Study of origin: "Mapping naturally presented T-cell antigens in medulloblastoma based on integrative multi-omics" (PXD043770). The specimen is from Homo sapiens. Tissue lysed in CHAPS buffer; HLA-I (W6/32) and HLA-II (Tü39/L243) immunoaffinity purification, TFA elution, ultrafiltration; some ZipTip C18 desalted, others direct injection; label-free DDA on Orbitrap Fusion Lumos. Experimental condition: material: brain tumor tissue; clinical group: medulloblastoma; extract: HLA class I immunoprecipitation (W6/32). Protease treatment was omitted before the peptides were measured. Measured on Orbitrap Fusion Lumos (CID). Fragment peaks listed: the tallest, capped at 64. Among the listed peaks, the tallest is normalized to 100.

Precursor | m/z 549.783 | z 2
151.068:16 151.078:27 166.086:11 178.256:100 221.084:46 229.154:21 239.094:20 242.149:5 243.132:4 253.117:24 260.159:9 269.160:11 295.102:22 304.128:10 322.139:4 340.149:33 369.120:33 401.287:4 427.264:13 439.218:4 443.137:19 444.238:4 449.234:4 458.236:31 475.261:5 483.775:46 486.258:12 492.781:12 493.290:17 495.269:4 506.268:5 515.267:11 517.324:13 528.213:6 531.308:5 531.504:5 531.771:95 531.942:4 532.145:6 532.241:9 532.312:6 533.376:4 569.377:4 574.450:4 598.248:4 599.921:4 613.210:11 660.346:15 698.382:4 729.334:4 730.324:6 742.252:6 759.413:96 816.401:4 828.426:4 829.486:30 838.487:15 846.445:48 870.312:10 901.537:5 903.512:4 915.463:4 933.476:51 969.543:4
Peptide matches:
1) RVFQEVSSF [0.99]
Calculated mass: 1097.5506 Da
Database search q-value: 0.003
Protein match: Synaptojanin-2 (SYNJ2, O15056)
Position in protein: 876-884
Neutral mass: 1097.551 Da
Explained peaks: b6 at 759.413 | b8 at 933.476 | b7 at 846.445 | y3 at 340.149 | b8-H2O²⁺ at 458.236 | y2 at 253.117 | b5 at 660.346 | y1 at 166.086 | b4 at 531.308 | y3-H2O at 322.139 | b8-H2O at 915.463 | y4 at 439.218